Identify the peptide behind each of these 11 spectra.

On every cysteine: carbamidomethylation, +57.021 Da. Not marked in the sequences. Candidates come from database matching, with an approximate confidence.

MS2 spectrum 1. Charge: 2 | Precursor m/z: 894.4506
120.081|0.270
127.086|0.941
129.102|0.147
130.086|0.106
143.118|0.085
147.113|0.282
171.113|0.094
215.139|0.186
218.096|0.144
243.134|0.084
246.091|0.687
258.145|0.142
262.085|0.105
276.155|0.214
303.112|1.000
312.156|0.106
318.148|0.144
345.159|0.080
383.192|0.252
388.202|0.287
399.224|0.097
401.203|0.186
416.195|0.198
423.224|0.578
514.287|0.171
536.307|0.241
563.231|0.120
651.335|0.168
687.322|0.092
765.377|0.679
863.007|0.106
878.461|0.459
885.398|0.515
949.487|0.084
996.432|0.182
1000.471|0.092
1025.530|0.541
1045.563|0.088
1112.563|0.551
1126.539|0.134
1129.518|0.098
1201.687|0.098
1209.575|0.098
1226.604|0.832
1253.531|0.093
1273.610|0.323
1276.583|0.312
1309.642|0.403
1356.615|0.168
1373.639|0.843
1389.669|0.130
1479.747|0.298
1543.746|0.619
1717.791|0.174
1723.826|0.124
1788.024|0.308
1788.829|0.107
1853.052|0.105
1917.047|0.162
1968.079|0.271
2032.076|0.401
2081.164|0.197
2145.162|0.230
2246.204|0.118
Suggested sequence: TPSLIFEYVNNTDFK
ID confidence: strong
Calculated monoisotopic mass: 1786.8778 Da | Precursor neutral mass: 1786.887 Da
Assigned peaks:
ion	m/z
imm(F)	120.081
y1-18	129.102
y1-17	130.086
y1	147.113
a2	171.113
a3	258.145
b4	399.224
y8	1000.471
y9	1129.518
y10	1276.583
y11	1389.669

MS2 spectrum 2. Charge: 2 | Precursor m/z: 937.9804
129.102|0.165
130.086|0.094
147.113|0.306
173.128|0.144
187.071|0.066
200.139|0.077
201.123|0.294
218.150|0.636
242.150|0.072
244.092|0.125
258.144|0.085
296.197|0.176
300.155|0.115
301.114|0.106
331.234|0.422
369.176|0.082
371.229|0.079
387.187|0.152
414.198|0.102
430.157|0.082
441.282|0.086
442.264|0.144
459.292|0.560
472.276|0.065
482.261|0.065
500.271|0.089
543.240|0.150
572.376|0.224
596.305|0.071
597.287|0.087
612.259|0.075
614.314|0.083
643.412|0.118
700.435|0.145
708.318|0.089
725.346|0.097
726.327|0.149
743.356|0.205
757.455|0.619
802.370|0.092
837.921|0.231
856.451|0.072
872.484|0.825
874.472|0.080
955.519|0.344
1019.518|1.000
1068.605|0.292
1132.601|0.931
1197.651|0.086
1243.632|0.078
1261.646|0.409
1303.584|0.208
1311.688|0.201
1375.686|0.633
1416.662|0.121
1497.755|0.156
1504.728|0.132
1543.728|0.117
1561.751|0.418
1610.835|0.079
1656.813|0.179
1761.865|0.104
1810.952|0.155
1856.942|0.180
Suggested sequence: LSLGENELM[Oxidation]DGGAIQIAK
ID confidence: very strong
Calculated monoisotopic mass: 1873.9455 Da | Source protein: RAN GTPase-activating protein 2 (RanGAP2, A5JGX6) | Precursor neutral mass: 1873.946 Da
Assigned peaks:
ion	m/z
y1-18	129.102
y1-17	130.086
y1	147.113
a2	173.128
int(GE)	187.071
y2-18	200.139
b2	201.123
y2	218.150
int(IQ)	242.150
int(EN)	244.092
int(SLG)	258.144
b3-18	296.197
int(LGE)	300.155
int(GEN)	301.114
y3	331.234
b4	371.229
int(SLGE)	387.187
int(LGEN)	414.198
int(GENE)	430.157
y4-18	441.282
y4-17	442.264
y4	459.292
a5	472.276
b5-18	482.261
b5	500.271
y5	572.376
b6-18	596.305
b6-17	597.287
b6	614.314
y6	643.412
y7	700.435
b7-18	725.346
b7-17	726.327
b7	743.356
y8	757.455
y16(2+)	837.921
y9	872.484
y10-64	955.519
y10	1019.518
y11-64	1068.605
y11	1132.601
y12-64	1197.651
y12-18	1243.632
y12	1261.646
b13	1303.584
y13-64	1311.688
y13	1375.686
b14	1416.662
y15-64	1497.755
y14	1504.728
y15-18	1543.728
y15	1561.751
y16-64	1610.835
y16-18	1656.813
y17	1761.865

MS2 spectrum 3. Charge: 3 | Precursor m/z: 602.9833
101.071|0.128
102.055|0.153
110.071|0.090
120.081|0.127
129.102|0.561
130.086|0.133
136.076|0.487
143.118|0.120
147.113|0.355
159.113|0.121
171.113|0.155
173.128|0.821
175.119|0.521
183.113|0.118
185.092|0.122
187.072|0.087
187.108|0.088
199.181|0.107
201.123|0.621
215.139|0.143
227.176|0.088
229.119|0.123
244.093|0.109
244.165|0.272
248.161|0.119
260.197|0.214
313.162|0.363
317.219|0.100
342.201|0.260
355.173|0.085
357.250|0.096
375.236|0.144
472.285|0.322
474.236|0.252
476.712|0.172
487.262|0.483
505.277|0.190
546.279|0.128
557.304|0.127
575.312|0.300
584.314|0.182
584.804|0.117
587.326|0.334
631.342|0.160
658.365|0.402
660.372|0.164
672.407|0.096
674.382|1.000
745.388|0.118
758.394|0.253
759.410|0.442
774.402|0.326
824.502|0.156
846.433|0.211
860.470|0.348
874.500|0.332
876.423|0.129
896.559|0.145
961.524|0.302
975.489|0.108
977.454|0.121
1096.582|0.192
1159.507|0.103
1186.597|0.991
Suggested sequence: KPSAYIADTTTANAQVR
ID confidence: strong
Calculated monoisotopic mass: 1805.9272 Da | Precursor neutral mass: 1805.928 Da
Assigned peaks:
ion	m/z
imm(Q)	101.071
imm(Y)	136.076
y1	175.119
y5	587.326
y6	658.365
b6	660.372
y7	759.410
b8	846.433

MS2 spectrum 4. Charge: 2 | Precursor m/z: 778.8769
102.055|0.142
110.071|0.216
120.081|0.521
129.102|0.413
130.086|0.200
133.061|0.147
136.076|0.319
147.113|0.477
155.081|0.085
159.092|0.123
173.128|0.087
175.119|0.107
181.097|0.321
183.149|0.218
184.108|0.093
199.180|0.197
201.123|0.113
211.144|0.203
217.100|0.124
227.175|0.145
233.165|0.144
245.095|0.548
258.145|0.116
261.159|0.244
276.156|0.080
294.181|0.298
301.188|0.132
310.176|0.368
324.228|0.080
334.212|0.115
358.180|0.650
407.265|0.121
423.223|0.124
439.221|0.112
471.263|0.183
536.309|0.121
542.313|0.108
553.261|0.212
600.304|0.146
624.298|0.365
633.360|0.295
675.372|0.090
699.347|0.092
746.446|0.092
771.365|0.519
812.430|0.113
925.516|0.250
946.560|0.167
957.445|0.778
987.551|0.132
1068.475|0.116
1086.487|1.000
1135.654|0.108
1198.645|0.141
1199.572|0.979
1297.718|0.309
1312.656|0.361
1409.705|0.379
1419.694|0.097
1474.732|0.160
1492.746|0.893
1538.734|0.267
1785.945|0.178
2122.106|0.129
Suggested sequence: M[Oxidation]PLLEWFANEYK
ID confidence: very strong
Calculated monoisotopic mass: 1555.7381 Da | Precursor neutral mass: 1555.739 Da
Assigned peaks:
ion	m/z
imm(E)	102.055
imm(F)	120.081
y1-18	129.102
y1-17	130.086
imm(Y)	136.076
y1	147.113
imm(W)	159.092
b2-64	181.097
int(PL-28)	183.149
int(LL-28)	199.180
int(PL)	211.144
a2	217.100
int(LL)	227.175
b2	245.095
b3-64	294.181
y2	310.176
int(PLL)	324.228
b3	358.180
b4-64	407.265
y3	439.221
b4	471.263
b5-64	536.309
y4	553.261
b5	600.304
y5	624.298
y6	771.365
y7	957.445
y8-18	1068.475
y8	1086.487
y9	1199.572
y10	1312.656
y11	1409.705

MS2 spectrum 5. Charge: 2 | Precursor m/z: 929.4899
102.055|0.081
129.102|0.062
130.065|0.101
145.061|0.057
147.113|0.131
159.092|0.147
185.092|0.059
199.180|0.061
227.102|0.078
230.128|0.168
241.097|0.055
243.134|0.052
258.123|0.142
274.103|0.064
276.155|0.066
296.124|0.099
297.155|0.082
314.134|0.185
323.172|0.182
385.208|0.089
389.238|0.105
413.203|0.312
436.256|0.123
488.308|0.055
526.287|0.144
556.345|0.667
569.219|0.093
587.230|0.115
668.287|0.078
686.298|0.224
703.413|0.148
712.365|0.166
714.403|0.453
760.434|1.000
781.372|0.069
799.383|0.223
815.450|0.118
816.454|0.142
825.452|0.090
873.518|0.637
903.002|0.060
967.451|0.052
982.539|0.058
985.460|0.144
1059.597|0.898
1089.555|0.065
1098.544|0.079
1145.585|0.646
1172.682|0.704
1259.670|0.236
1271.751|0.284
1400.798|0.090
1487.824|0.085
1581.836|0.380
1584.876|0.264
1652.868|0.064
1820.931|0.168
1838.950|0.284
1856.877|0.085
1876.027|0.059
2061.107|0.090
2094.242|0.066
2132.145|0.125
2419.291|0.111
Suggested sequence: SGEPSEVLWIGFPAQLK
ID confidence: very strong
Calculated monoisotopic mass: 1856.9672 Da | Precursor neutral mass: 1856.965 Da
Assigned peaks:
ion	m/z
imm(E)	102.055
y1-18	129.102
b2	145.061
y1	147.113
imm(W)	159.092
int(PS)	185.092
int(EP)	227.102
b3	274.103
int(EPS-18)	296.124
int(PAQ)	297.155
int(EPS)	314.134
int(PSEV)	413.203
int(PSEVL)	526.287
y5	556.345
b6-18	569.219
b6	587.230
b7-18	668.287
b7	686.298
y6	703.413
int(PSEVLW)	712.365
y7	760.434
b8-18	781.372
b8	799.383
y8	873.518
b9-18	967.451
b9	985.460
y9	1059.597
b10	1098.544
y10	1172.682
y11	1271.751
y12	1400.798
y13	1487.824
y14	1584.876

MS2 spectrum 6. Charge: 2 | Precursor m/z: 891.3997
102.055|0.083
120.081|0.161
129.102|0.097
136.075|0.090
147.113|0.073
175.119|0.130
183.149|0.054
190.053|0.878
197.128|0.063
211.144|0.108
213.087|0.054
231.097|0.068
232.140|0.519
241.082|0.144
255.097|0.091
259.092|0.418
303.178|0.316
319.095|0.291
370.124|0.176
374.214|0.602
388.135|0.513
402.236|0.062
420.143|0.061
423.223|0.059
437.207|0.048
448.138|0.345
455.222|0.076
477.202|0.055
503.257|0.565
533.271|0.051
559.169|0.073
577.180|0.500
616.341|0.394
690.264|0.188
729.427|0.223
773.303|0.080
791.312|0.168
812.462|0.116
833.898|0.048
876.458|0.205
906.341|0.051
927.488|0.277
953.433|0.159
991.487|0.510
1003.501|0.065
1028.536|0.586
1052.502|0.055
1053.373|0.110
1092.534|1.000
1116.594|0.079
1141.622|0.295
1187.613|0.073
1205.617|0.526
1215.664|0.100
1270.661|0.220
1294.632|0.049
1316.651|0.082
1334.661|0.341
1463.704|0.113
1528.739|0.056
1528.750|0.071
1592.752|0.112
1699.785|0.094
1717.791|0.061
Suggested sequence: [Acetyl]-M[Oxidation]EEELTDM[Oxidation]LLEAAGR
ID confidence: very strong
Calculated monoisotopic mass: 1780.7859 Da | Precursor neutral mass: 1780.785 Da
Assigned peaks:
ion	m/z
imm(E)	102.055
y1	175.119
b1	190.053
int(EE-28)	231.097
y2	232.140
int(EE-18)	241.082
b2-64	255.097
int(EE)	259.092
y3	303.178
b2	319.095
int(EEE-18)	370.124
y4	374.214
int(EEE)	388.135
a3	420.143
b3	448.138
int(LTDM[Oxidation])	477.202
y5	503.257
b4-18	559.169
b4	577.180
y6	616.341
b5	690.264
y7	729.427
b6-18	773.303
b6	791.312
y8-64	812.462
y8	876.458
b7	906.341
y9-64	927.488
y9	991.487
y10-64	1028.536
b8	1053.373
y10	1092.534
y11-64	1141.622
y11-18	1187.613
y11	1205.617
y12-64	1270.661
y12-18	1316.651
y12	1334.661
y13	1463.704
y14-64	1528.750
y14	1592.752

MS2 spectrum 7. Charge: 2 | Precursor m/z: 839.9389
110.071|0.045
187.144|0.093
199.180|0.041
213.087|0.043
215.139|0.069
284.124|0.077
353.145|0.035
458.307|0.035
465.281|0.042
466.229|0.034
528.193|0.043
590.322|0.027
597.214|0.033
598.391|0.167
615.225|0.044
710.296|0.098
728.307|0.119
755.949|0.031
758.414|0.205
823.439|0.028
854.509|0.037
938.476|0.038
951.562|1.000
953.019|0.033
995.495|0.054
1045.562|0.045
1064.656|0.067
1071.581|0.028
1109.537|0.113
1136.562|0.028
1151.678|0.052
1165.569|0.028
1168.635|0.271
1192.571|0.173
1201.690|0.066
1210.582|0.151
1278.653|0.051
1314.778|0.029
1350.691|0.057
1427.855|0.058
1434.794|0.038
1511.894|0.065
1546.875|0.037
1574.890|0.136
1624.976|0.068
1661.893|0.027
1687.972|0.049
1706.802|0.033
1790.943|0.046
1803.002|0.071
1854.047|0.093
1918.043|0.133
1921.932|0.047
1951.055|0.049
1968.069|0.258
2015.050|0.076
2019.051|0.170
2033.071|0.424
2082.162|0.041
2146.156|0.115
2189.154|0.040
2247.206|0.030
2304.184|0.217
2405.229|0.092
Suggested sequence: EDPDASLPPAIDGLLR
ID confidence: strong
Calculated monoisotopic mass: 1677.8574 Da | Precursor neutral mass: 1677.863 Da
Assigned peaks:
ion	m/z
int(PDA)	284.124
y4	458.307
b5	528.193
b6-18	597.214
b6	615.225
b7-18	710.296
b7	728.307
y8	854.509
y9	951.562
y11	1151.678
y14	1434.794

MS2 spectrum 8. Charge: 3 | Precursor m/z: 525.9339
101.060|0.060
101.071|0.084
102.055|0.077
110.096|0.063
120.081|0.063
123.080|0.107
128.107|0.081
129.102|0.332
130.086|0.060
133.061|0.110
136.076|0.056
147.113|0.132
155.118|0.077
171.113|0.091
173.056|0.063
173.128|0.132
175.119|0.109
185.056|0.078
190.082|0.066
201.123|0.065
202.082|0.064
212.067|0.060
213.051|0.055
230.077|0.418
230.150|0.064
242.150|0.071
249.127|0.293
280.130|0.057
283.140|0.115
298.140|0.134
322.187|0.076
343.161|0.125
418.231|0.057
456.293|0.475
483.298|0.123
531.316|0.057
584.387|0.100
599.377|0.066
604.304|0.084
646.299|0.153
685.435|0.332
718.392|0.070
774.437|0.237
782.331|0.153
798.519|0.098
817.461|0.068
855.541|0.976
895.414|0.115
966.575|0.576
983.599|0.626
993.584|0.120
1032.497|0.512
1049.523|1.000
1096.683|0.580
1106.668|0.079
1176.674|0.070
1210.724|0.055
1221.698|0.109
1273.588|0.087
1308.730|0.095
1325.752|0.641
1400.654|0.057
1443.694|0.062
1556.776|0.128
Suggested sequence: TVQIDGSSEQIEAAK
ID confidence: strong
Calculated monoisotopic mass: 1574.7788 Da | Precursor neutral mass: 1574.780 Da
Assigned peaks:
ion	m/z
imm(Q)	101.071
imm(E)	102.055
y1-18	129.102
y1-17	130.086
y1	147.113
a2	173.128
b2	201.123
y4	418.231
y5	531.316

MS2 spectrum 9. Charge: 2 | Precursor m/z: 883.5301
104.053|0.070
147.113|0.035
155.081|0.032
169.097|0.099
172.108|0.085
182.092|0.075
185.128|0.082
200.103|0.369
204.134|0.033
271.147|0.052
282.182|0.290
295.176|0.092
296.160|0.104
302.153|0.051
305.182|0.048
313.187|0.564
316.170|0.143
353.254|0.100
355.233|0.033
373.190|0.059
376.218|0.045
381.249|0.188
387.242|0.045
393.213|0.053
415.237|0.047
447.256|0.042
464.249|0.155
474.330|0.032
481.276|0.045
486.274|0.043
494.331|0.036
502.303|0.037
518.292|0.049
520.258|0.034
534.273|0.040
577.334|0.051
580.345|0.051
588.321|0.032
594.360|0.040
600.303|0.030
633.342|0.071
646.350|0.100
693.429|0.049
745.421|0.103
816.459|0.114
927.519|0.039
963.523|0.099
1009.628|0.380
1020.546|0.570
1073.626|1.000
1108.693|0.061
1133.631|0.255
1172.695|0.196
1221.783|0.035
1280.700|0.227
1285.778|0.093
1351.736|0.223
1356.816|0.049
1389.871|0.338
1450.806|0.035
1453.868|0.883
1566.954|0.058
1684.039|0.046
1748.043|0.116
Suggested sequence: QALPALVPM[Oxidation]LLETLLK
ID confidence: very strong
Calculated monoisotopic mass: 1765.0423 Da | Precursor neutral mass: 1765.046 Da
Assigned peaks:
ion	m/z
imm(M)	104.053
y1	147.113
int(PA)	169.097
a2	172.108
b2-18	182.092
int(AL)	185.128
b2	200.103
int(ALP)	282.182
b3-18	295.176
b3-17	296.160
b3	313.187
int(PALV)	381.249
b4-17	393.213
b5-17	464.249
y4	474.330
b5	481.276
b6-17	577.334
b6	594.360
int(PM[Oxidation]LLE)	600.303
b7	693.429
y9-64	1009.628
y9	1073.626
y10-64	1108.693
y10	1172.695
y11-64	1221.783
y11	1285.778
y12	1356.816
y13-64	1389.871
y13	1453.868
y14	1566.954

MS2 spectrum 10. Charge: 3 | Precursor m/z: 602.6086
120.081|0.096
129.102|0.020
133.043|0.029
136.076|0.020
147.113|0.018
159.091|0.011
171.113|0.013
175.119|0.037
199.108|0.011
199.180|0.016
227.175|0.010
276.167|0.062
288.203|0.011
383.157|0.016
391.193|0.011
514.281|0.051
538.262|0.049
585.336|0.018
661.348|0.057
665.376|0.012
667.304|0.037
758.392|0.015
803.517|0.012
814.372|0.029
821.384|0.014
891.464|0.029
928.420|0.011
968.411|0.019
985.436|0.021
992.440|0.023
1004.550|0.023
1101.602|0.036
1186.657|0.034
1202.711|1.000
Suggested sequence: M[Oxidation]RPIFCGNFEFDTR
ID confidence: very strong
Calculated monoisotopic mass: 1804.8025 Da | Precursor neutral mass: 1804.804 Da
Assigned peaks:
ion	m/z
imm(F)	120.081
imm(C(cam))	133.043
y1	175.119
y2	276.167
y3	391.193
b4	514.281
y4	538.262
b5	661.348
y5	667.304
y6	814.372
b6	821.384
y7	928.420
y8-17	968.411
y8	985.436
b8	992.440

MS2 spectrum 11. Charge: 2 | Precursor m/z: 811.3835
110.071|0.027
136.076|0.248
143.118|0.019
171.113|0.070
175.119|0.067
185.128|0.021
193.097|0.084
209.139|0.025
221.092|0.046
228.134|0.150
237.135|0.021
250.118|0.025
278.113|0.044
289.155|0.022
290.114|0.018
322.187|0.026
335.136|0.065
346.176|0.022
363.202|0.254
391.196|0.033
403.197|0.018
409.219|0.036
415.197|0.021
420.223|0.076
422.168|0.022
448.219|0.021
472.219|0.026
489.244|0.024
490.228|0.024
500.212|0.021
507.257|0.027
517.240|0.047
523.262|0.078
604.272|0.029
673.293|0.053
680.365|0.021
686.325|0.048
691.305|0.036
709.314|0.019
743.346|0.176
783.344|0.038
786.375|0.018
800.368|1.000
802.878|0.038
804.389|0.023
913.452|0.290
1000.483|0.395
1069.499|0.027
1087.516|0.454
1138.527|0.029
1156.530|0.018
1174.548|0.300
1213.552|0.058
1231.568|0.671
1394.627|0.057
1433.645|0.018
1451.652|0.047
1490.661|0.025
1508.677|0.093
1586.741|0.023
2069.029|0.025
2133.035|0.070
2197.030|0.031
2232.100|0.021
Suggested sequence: LGGYGSSSIGGYNSFR
ID confidence: very strong
Calculated monoisotopic mass: 1620.7532 Da | Precursor neutral mass: 1620.752 Da
Assigned peaks:
ion	m/z
imm(Y)	136.076
a2	143.118
b2	171.113
y1	175.119
int(GY-28)	193.097
int(GY)	221.092
b3	228.134
int(YN-28)	250.118
int(YN)	278.113
y2	322.187
int(GYN)	335.136
a4	363.202
b4	391.196
y3	409.219
a5	420.223
int(GYNS)	422.168
b5	448.219
b6-18	517.240
y4	523.262
b7-18	604.272
y5	686.325
b8-18	691.305
b8	709.314
y6	743.346
y7-17	783.344
y7	800.368
b9-18	804.389
y8	913.452
y9	1000.483
y10-18	1069.499
y10	1087.516
y11-18	1156.530
y11	1174.548
b13	1213.552
y12	1231.568
y13	1394.627
y14-18	1433.645
y14	1451.652
y15-18	1490.661
y15	1508.677

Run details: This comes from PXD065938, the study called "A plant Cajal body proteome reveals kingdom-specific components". The sample was taken from Nicotiana benthamiana. The study isolates plant Cajal bodies from Nicotiana benthamiana leaves by fluorescence-activated nuclei and particle sorting of coilin-GFP-labelled particles and profiles them by label-free proteomics against nuclear input and negative-control samples. TurboID proximity labelling with Cajal body proteins as baits, against free TurboID, complements the isolated proteome. The deposited runs are search-engine peak list partitions, each pooling spectra from all samples of one experiment. The peptides result from digestion with trypsin. These are deconvoluted peaks, so an ion of higher charge, the precursor included, can appear at its 1+ m/z.